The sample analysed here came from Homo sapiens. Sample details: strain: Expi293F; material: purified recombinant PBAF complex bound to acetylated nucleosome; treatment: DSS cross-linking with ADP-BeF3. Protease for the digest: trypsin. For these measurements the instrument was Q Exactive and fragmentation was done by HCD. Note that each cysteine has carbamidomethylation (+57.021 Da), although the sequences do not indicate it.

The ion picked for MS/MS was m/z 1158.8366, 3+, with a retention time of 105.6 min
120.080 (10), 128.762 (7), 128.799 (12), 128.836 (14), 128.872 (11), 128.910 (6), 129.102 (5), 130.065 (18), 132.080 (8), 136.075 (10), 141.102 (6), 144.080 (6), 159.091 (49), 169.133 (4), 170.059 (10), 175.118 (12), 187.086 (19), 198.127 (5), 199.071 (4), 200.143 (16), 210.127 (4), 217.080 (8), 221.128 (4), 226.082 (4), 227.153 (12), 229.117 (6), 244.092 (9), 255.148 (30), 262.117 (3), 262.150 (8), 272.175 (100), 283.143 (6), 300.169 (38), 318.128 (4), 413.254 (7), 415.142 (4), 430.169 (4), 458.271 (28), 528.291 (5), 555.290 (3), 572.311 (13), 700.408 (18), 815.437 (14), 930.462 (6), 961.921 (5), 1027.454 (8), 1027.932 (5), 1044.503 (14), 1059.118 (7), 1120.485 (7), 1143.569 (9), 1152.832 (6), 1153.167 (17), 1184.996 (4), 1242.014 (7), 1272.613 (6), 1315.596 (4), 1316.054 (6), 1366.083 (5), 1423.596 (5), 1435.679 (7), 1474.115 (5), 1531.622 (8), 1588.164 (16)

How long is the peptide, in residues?
Residues: 28.

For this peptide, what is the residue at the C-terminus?
Arginine (R).

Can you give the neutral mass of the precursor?
The calculation (m/z − 1.00728) × 3 returns 3473.488 Da.

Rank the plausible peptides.
  WILDTDTFNEWMNEEDYEVNDDKNPVSR: firm

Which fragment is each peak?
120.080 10 immonium F
128.762 7 ?
128.799 12 ?
128.836 14 ?
128.872 11 ?
128.910 6 ?
129.102 5 ?
130.065 18 ?
132.080 8 ?
136.075 10 immonium Y
141.102 6 ?
144.080 6 ?
159.091 49 immonium W
169.133 4 ?
170.059 10 ?
175.118 12 y1+
187.086 19 ?
198.127 5 ?
199.071 4 internal DT-H2O
200.143 16 ?
210.127 4 ?
217.080 8 internal DT
221.128 4 y4-NH3++
226.082 4 internal NE-H2O
227.153 12 ?
229.117 6 internal LD
244.092 9 internal NE
255.148 30 ?
262.117 3 internal FN
262.150 8 y2+
272.175 100 a2+
283.143 6 ?
300.169 38 b2+
318.128 4 internal WM
413.254 7 b3+
415.142 4 ?
430.169 4 internal NEW
458.271 28 y4+
528.291 5 ?
555.290 3 y5-NH3+
572.311 13 y5+
700.408 18 y6+
815.437 14 y7+
930.462 6 y8+
961.921 5 y16++
1027.454 8 y17++
1027.932 5 ?
1044.503 14 y9+
1059.118 7 y26+++
1120.485 7 y18++
1143.569 9 y10+
1152.832 6 p-H2O+++
1153.167 17 p-NH3+++
1184.996 4 y19++
1242.014 7 y20++
1272.613 6 y11+
1315.596 4 ?
1316.054 6 ?
1366.083 5 y22++
1423.596 5 y23++
1435.679 7 y12+
1474.115 5 y24++
1531.622 8 y25++
1588.164 16 y26++